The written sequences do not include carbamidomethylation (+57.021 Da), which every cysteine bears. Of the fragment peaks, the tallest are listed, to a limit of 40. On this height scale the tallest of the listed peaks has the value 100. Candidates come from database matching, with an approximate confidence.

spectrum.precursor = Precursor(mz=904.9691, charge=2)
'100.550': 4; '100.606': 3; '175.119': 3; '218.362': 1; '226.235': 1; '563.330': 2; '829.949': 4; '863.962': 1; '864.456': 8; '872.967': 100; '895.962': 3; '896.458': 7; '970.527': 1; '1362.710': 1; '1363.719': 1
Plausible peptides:
1. RKLVSQEEM[Oxidation]EFIQR [0.60]
Measured neutral mass: 1807.924 Da
Peak assignments:
| m/z | ion |
|---|---|
| 175.119 | y1 |
| 563.330 | y4 |
| 970.527 | b8 |
| 872.967 | prec-CH4SO^2+ |
| 895.962 | prec-H2O^2+ |
| 896.458 | prec-NH3^2+ |

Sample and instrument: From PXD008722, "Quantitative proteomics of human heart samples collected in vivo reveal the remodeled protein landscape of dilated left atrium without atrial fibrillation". This sample is of Homo sapiens origin. Experimental condition: material: right atrium biopsy; clinical group: mitral valve regurgitation; fraction: 9. Cleaved with trypsin. The peptide ions were fragmented by HCD; the mass spectrometer was Q Exactive.